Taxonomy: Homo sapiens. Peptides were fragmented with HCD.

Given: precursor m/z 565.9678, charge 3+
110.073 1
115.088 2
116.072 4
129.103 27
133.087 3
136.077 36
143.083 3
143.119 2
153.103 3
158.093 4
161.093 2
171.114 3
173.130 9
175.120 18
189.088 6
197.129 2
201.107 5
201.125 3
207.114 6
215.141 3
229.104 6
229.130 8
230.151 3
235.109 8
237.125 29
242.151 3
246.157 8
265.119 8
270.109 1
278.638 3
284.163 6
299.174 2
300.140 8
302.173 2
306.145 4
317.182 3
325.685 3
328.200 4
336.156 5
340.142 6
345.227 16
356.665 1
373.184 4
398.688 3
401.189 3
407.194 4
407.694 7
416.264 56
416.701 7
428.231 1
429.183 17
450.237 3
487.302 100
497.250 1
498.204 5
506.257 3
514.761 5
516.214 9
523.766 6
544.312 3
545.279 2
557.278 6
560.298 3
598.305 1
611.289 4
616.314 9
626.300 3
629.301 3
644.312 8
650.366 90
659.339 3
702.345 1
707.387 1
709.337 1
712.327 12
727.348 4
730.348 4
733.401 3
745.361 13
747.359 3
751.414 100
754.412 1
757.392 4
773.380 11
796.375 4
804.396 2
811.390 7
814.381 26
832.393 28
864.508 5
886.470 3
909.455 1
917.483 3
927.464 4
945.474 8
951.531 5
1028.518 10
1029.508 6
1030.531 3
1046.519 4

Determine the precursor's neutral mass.
1694.882 Da, i.e. (m/z − 1.00728) × 3.

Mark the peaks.
AA-CO internal 115.088 | Imm-Y 136.077 | AA internal 143.083 | AV-CO internal 143.119 | y1-NH3+ 158.093 | a2+ 161.093 | AV internal 171.114 | SI-CO internal 173.130 | y1+ 175.120 | b2+ 189.088 | IT-H2O internal 197.129 | PM-CO internal 201.107 | SI internal 201.125 | YA-CO internal 207.114 | IT internal 215.141 | PM internal 229.104 | y2-NH3+ 229.130 | TK internal 230.151 | YA internal 235.109 | TY-CO internal 237.125 | AAV internal 242.151 | y2+ 246.157 | TY internal 265.119 | SIT-H2O internal 284.163 | b3-H2O+ 299.174 | PMA internal 300.140 | SIT internal 302.173 | YAA internal 306.145 | b3+ 317.182 | y6++ 325.685 | y3-NH3+ 328.200 | TYA internal 336.156 | y3+ 345.227 | b7++ 373.184 | TYAA internal 407.194 | b8-H2O++ 407.694 | y4+ 416.264 | b8++ 416.701 | PMAE internal 429.183 | y5+ 487.302 | b10-H2O++ 514.761 | PMAES internal 516.214 | b10++ 523.766 | b5+ 545.279 | b6-H2O+ 598.305 | b6+ 616.314 | PMAESI internal 629.301 | y6+ 650.366 | b7-H2O+ 727.348 | y7-H2O+ 733.401 | b7+ 745.361 | y7+ 751.414 | y14++ 754.412 | a8+ 804.396 | b8-H2O+ 814.381 | b8+ 832.393 | y8+ 864.508 | a9+ 917.483 | b9-H2O+ 927.464 | b9+ 945.474 | y9+ 951.531 | b10-H2O+ 1028.518 | b10-NH3+ 1029.508 | b10+ 1046.519

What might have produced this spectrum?
1. STKPMAESITYAAVAR, 0.99